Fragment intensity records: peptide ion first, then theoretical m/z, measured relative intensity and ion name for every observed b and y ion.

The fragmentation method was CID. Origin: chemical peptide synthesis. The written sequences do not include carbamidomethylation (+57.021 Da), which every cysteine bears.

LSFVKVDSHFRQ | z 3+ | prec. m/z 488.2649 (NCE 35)
201.123; 60 <b2>
225.627; 60 <y3²⁺>
294.156; 70 <y4²⁺>
303.178; 20 <y2>
337.672; 800 <y5²⁺>
348.192; 20 <b3>
395.186; 20 <y6²⁺>
444.720; 130 <y7²⁺>
447.260; 20 <b4>
450.246; 310 <y3>
507.274; 30 <b9²⁺>
508.767; 300 <y8²⁺>
558.301; 380 <y9²⁺>
587.305; 20 <y4>
631.836; 1000 <y10²⁺>
658.859; 40 <b11²⁺>
674.337; 40 <y5>
675.352; 890 <y11²⁺>
789.451; 310 <b7>
888.432; 40 <y7>

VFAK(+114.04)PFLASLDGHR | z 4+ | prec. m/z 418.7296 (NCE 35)
185.103; 40 <y3²⁺>
247.144; 130 <b2>
252.465; 20 <y7³⁺>
280.663; 160 <b4²⁺>
290.159; 40 <y8³⁺>
299.159; 20 <y5²⁺>
318.181; 40 <b3>
329.190; 40 <b5²⁺>
342.675; 100 <y6²⁺>
369.199; 50 <y3>
371.533; 420 <y10³⁺>
378.193; 420 <y7²⁺>
402.724; 80 <b6²⁺>
434.735; 150 <y8²⁺>
452.246; 40 <y11³⁺>
459.266; 90 <b7²⁺>
475.925; 1000 <y12³⁺>
484.226; 40 <y4>
494.784; 30 <b8²⁺>
508.270; 110 <y9²⁺>
524.948; 280 <y13³⁺>
556.796; 260 <y10²⁺>
560.319; 70 <b4>
597.310; 10 <y5>
652.356; 10 <b11²⁺>
684.342; 10 <y6>

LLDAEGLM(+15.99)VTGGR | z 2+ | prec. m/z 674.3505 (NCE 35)
227.175; 95 <b2>
232.140; 48 <y2>
289.162; 333 <y3>
342.202; 143 <b3>
375.202; 48 <y7²⁺>
390.210; 476 <y4>
403.713; 48 <y8²⁺>
413.239; 95 <b4>
468.234; 48 <y9²⁺>
489.278; 333 <y5>
503.753; 190 <y10²⁺>
542.282; 333 <b5>
561.266; 286 <y11²⁺>
599.304; 190 <b6>
617.808; 238 <y12²⁺>
636.313; 571 <y6>
712.388; 190 <b7>
749.397; 238 <y7>
806.419; 1000 <y8>
859.423; 190 <b8>
935.461; 476 <y9>
958.491; 286 <b9>
1006.499; 238 <y10>
1059.539; 428 <b10>
1116.561; 95 <b11>
1121.526; 524 <y11>
1173.582; 95 <b12>

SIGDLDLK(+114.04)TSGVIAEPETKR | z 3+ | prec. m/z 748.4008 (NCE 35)
258.145; 15 <b3>
303.214; 15 <y2>
315.682; 61 <y5²⁺>
373.172; 61 <b4>
404.262; 30 <y3>
415.722; 30 <y7²⁺>
472.264; 76 <y8²⁺>
486.256; 45 <b5>
521.798; 30 <y9²⁺>
529.280; 15 <b9²⁺>
533.304; 30 <y4>
550.309; 45 <y10²⁺>
572.796; 15 <b10²⁺>
593.825; 76 <y11²⁺>
601.283; 106 <b6>
630.357; 455 <y5>
644.349; 318 <y12²⁺>
650.841; 45 <b12²⁺>
707.383; 61 <b13²⁺>
714.367; 61 <b7>
759.400; 151 <y6>
765.418; 182 <y13²⁺>
807.423; 45 <b15²⁺>
821.960; 258 <y14²⁺>
830.437; 303 <y7>
879.473; 848 <y15²⁺>
920.470; 30 <b17²⁺>
936.015; 333 <y16²⁺>
943.521; 182 <y8>
956.505; 106 <b8>
970.994; 30 <b18²⁺>
993.529; 167 <y17²⁺>
1022.039; 1000 <y18²⁺>
1035.042; 45 <b19²⁺>
1042.589; 15 <y9>
1057.552; 15 <b9>
1078.582; 30 <y19²⁺>
1099.611; 30 <y10>
1186.643; 15 <y11>
1201.606; 15 <b11>
1287.690; 15 <y12>
1300.674; 45 <b12>
1413.758; 30 <b13>

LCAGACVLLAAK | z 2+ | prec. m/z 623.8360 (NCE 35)
218.150; 20 <y2>
274.122; 240 <b2>
289.187; 70 <y3>
345.159; 90 <b3>
402.181; 100 <b4>
473.218; 60 <b5>
487.279; 20 <y10²⁺>
515.355; 70 <y5>
567.294; 250 <y11²⁺>
614.424; 200 <y6>
732.317; 40 <b7>
774.454; 200 <y7>
845.401; 130 <b8>
902.513; 440 <y9>
958.485; 80 <b9>
973.550; 1000 <y10>
1029.522; 80 <b10>
1100.559; 60 <b11>

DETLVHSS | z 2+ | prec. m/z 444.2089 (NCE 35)
193.082; 80 <y2>
245.077; 650 <b2>
322.174; 40 <y6²⁺>
330.141; 360 <y3>
346.124; 250 <b3>
348.172; 140 <b6²⁺>
386.695; 50 <y7²⁺>
391.688; 40 <b7²⁺>
429.209; 550 <y4>
459.209; 140 <b4>
542.293; 310 <y5>
558.277; 170 <b5>
643.341; 1000 <y6>
695.336; 120 <b6>
782.368; 30 <b7>

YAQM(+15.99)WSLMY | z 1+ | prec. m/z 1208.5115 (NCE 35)
510.202; 40 <b4>
696.281; 130 <b5>
699.317; 20 <y5>
783.313; 80 <b6>
846.352; 80 <y6>
896.397; 410 <b7>
974.411; 60 <y7>
1027.438; 1000 <b8>
1045.448; 170 <y8>

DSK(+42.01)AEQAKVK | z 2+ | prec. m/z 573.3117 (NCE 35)
246.181; 110 <y2>
373.172; 300 <b3>
374.276; 130 <y3>
444.209; 110 <b4>
445.313; 140 <y4>
472.282; 530 <y8²⁺>
500.259; 20 <b9²⁺>
515.798; 1000 <y9²⁺>
701.310; 40 <b6>
702.414; 390 <y6>
772.347; 160 <b7>
773.452; 740 <y7>
900.442; 40 <b8>
943.557; 40 <y8>
999.511; 310 <b9>